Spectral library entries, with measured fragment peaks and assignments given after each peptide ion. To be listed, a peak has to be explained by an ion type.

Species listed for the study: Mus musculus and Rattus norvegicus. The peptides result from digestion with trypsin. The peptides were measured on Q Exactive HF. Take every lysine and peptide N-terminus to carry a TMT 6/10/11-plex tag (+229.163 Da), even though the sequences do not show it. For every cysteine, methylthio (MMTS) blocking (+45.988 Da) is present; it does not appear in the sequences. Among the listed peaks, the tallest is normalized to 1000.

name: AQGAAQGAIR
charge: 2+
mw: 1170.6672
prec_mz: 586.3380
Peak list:
158.091/108 = y1-NH3 | 175.118/534 = y1 | 186.086/90 = internal QG | 200.102/218 = internal AQ | 230.168/1000 = intact tag | 257.122/219 = internal QGA | 271.174/120 = y2-NH3 | 273.210/125 = a1 | 301.205/308 = b1 | 429.262/76 = b2
486.284/193 = b3 | 529.326/112 = a4 | 557.322/369 = b4 | 577.330/78 = precursor-H2O 2+ | 577.825/89 = precursor-NH3 2+ | 628.359/117 = b5 | 756.413/93 = b6 | 813.438/86 = b7 | 871.472/177 = y9 | 884.470/333 = b8
997.550/110 = b9
Certainty: near certain

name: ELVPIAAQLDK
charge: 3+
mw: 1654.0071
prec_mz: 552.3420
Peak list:
115.086/38 = internal AA-CO | 143.081/51 = internal AA | 183.148/107 = internal PI-CO | 197.127/30 = internal VP | 200.102/73 = internal AQ | 211.143/56 = internal PI | 230.169/197 = intact tag | 271.138/29 = internal AAQ | 282.179/72 = internal PIA | 331.216/92 = a1
357.719/59 = y4-H2O 2+ | 359.210/352 = b1 | 376.273/358 = y1 | 444.299/104 = a2 | 472.294/449 = b2 | 491.300/482 = y2 | 543.367/87 = a3 | 571.362/1000 = b3 | 604.383/368 = y3 | 668.414/53 = b4
714.428/19 = y4-H2O | 715.414/80 = y4-NH3 | 732.441/107 = y4 | 753.502/36 = a5 | 781.497/281 = b5 | 803.478/62 = y5 | 852.534/141 = b6 | 874.514/38 = y6 | 923.570/60 = b7
Certainty: near certain

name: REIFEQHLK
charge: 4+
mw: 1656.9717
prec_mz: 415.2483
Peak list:
110.071/1000 = H immonium | 120.080/263 = F immonium | 230.169/545 = intact tag | 258.158/158 = b2 2+ | 376.273/842 = y1 | 452.755/261 = b5 2+ | 489.356/558 = y2 | 498.285/181 = b2-NH3 | 516.784/562 = b6 2+ | 585.313/72 = b7 2+
585.814/89 = b7 2+ isotope | 611.367/98 = b3-NH3 | 904.505/79 = b5
Certainty: near certain

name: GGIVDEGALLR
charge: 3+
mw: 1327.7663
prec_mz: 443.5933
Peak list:
158.091/73 = y1-NH3 | 175.118/308 = y1 | 215.101/70 = internal VD | 217.080/104 = internal DE-CO | 230.168/313 = intact tag | 242.148/73 = internal GAL | 245.075/209 = internal DE | 259.195/57 = a1 | 271.175/122 = y2-NH3 | 287.190/145 = b1
288.201/173 = y2 | 302.096/113 = internal DEG | 316.216/264 = a2 | 344.211/654 = b2 | 401.284/216 = y3 | 429.299/722 = a3 | 457.294/1000 = b3 | 472.321/146 = y4 | 528.368/55 = a4 | 529.342/536 = y5
556.362/247 = b4 | 640.373/89 = y6-H2O | 658.385/165 = y6 | 671.389/411 = b5 | 773.411/220 = y7 | 857.449/31 = b7
Certainty: near certain